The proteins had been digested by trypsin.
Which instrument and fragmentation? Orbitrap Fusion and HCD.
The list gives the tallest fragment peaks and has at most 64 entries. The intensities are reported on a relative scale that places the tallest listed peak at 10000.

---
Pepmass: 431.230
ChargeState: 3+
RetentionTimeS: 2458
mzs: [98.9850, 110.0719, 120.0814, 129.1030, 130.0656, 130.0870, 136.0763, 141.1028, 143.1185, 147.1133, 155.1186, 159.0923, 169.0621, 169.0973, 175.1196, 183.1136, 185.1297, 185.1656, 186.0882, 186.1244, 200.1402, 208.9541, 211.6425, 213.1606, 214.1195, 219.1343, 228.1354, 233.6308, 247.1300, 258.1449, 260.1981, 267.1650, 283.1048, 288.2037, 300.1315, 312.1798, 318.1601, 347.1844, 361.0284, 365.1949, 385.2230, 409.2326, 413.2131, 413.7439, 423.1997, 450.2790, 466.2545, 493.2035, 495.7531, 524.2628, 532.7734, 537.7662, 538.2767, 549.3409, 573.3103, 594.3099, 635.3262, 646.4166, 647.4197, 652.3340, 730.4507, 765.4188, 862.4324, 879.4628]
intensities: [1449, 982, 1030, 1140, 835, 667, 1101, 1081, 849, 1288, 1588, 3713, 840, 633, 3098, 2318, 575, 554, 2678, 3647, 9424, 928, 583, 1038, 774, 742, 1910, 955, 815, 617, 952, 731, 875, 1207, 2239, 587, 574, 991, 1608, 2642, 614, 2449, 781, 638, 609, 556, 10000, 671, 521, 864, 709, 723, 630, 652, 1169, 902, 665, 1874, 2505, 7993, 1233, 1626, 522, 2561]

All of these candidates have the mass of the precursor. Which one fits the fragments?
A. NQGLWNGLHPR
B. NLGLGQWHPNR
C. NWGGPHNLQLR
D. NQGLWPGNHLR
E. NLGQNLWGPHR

E, i.e. NLGQNLWGPHR. b and y ions matched: 5 for A, 3 for B, 2 for C, 5 for D and 11 for E.

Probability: 99%
Assignments: 175.1196 is y1, 312.1798 is y2, 409.2326 is y3, 466.2545 is y4, 233.6308 is y4++, 652.3340 is y5, 765.4188 is y6, 879.4628 is y7, 532.7734 is y9++, 228.1354 is b2, 413.2131 is b4, 318.1601 is y5-NH3++, 862.4324 is y7-NH3, 495.7531 is y8-NH3++, 524.2628 is y9-NH3++, 200.1402 is a2, 385.2230 is a4, 186.0882 is int. GQ, 300.1315 is int. GQN, 110.0719 is imm. H, 159.0923 is imm. W